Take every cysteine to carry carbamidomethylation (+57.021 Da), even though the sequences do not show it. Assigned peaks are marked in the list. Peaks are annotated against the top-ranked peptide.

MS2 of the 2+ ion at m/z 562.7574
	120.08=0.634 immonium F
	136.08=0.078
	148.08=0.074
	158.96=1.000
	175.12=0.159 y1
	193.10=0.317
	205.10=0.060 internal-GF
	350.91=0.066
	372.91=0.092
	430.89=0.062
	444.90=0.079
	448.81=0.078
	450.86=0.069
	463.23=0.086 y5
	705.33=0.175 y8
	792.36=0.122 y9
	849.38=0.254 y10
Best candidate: AGFGSGGQSSGGR (probable)
Molecular formula: C44H69N17O18
Share of listed intensity explained: 44%
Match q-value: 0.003
Protein's organism: Rattus norvegicus
Precursor neutral mass: 1123.500 Da
Order not shown by the fragments: A1-F3, G6-Q8, S9-G12

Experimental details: This one is from Rattus norvegicus. Sample conditions: method: nanoLC-MS/MS, data-dependent acquisition, label-free. The protease here was trypsin.